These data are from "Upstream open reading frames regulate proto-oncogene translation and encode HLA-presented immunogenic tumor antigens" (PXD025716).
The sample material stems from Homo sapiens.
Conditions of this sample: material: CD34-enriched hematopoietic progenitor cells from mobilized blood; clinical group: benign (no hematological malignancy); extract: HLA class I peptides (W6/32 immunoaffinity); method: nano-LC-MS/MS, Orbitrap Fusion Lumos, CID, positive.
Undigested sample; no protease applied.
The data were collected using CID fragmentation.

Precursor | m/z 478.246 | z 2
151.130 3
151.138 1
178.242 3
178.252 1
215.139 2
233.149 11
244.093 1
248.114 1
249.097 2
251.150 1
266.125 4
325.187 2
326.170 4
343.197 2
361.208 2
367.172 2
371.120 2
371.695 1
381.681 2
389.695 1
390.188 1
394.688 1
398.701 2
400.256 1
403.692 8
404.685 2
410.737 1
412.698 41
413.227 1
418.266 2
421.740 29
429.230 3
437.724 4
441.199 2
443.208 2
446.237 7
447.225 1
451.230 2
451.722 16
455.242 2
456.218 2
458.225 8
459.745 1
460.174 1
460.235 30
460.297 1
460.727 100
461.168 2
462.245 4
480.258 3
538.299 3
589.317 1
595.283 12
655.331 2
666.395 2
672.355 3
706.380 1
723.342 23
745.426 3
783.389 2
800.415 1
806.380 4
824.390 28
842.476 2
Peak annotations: 215.139 y_2-H2O+, 233.149 y_2+, 248.114 b_2-H2O+, 249.097 b_2-NH3+, 266.125 b_2+, 343.197 y_3-H2O+, 361.208 y_3+, 367.172 b_3+, 403.692 b_7-H2O++, 412.698 b_7++, 458.225 y_4-H2O+, 462.245 b_4-H2O+, 480.258 b_4+, 589.317 y_5+, 595.283 b_5+, 672.355 y_6-H2O+, 723.342 b_6+, 800.415 y_7-H2O+, 806.380 b_7-H2O+, 824.390 b_7+
Top candidate: HQTLDQTL - 99%
PTMs: none; Chemical formula: C40H66N12O15; Calculated monoisotopic mass: 954.4771 Da; Observed mass: 954.477 Da